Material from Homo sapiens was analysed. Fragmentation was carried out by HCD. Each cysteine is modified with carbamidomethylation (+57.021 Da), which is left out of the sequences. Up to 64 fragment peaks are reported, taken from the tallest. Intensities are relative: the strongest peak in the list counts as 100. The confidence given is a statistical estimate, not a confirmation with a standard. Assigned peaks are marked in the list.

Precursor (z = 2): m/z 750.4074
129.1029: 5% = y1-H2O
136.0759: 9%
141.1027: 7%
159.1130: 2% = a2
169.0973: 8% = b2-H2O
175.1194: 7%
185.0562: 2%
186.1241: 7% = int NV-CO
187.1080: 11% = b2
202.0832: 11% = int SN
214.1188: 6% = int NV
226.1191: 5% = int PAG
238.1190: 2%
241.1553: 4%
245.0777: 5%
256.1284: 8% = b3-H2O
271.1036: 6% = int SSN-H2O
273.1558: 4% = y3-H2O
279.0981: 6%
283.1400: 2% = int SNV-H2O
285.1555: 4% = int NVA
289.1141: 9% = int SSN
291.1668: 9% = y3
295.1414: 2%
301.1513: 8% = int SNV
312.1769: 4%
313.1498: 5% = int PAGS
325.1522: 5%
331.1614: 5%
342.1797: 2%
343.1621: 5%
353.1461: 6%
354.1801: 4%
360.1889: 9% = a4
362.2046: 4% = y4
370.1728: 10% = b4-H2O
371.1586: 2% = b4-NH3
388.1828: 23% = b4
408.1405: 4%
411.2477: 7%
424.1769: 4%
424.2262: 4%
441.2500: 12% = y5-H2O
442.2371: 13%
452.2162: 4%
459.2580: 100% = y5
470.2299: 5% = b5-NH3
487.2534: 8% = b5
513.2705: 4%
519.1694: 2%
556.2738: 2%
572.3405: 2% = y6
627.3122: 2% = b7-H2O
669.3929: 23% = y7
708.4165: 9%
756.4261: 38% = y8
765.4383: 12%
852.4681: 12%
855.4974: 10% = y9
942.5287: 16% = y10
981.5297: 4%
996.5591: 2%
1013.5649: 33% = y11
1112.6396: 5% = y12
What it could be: {"VSSNVASVSPIPAGSK": "99%"}
Intensity explained: 72% | Organism: Homo sapiens | Precursor neutral mass: 1498.800 Da | Order taken from the database: V1-S2, S3-N4, G14-K16